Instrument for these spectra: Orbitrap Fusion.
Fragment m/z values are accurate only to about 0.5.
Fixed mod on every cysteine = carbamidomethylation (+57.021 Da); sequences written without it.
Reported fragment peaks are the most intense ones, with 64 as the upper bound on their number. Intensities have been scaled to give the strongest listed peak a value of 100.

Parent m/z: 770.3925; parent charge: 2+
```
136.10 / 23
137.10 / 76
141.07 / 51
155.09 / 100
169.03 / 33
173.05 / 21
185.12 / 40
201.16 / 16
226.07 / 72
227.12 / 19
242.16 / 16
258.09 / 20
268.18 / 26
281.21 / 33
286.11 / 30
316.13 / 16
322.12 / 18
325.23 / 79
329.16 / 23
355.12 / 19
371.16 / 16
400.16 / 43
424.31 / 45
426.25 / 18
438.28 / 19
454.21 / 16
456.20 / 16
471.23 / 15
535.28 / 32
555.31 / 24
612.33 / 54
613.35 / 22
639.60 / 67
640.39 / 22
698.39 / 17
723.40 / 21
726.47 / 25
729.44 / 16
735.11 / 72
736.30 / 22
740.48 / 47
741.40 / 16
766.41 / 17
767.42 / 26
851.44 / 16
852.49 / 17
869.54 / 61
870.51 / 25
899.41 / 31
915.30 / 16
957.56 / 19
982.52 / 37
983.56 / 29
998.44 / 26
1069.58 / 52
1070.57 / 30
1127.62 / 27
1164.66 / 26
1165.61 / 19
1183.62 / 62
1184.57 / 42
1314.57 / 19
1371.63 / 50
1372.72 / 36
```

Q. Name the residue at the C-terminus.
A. It is lysine (K).

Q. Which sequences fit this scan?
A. APGMNSLEQGMVGLK(+8), very high

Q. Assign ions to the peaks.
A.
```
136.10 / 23 unassigned
137.10 / 76 y1-H2O+
141.07 / 51 a2+
155.09 / 100 y1+
169.03 / 33 b2+
173.05 / 21 unassigned
185.12 / 40 unassigned
201.16 / 16 unassigned
226.07 / 72 b3+
227.12 / 19 unassigned
242.16 / 16 unassigned
258.09 / 20 unassigned
268.18 / 26 y2+
281.21 / 33 unassigned
286.11 / 30 unassigned
316.13 / 16 unassigned
322.12 / 18 unassigned
325.23 / 79 y3+
329.16 / 23 a4+
355.12 / 19 unassigned
371.16 / 16 y7++
400.16 / 43 unassigned
424.31 / 45 y4+
426.25 / 18 y8-H2O++
438.28 / 19 unassigned
454.21 / 16 b5-NH3+
456.20 / 16 unassigned
471.23 / 15 b5+
535.28 / 32 y10++
555.31 / 24 y5+
612.33 / 54 y6+
613.35 / 22 y6+ isotope
639.60 / 67 unassigned
640.39 / 22 unassigned
698.39 / 17 unassigned
723.40 / 21 y7-NH3+
726.47 / 25 unassigned
729.44 / 16 unassigned
735.11 / 72 y14++
736.30 / 22 unassigned
740.48 / 47 y7+
741.40 / 16 y7+ isotope
766.41 / 17 unassigned
767.42 / 26 unassigned
851.44 / 16 y8-H2O+
852.49 / 17 y8-NH3+
869.54 / 61 y8+
870.51 / 25 y8+ isotope
899.41 / 31 unassigned
915.30 / 16 unassigned
957.56 / 19 unassigned
982.52 / 37 y9+
983.56 / 29 y9+ isotope
998.44 / 26 unassigned
1069.58 / 52 y10+
1070.57 / 30 y10+ isotope
1127.62 / 27 unassigned
1164.66 / 26 unassigned
1165.61 / 19 unassigned
1183.62 / 62 y11+
1184.57 / 42 y11+ isotope
1314.57 / 19 y12+
1371.63 / 50 y13+
1372.72 / 36 y13+ isotope
```

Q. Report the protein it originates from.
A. YTH domain-containing family protein 1 (YTHDF1, Q9BYJ9), residues 177 to 191.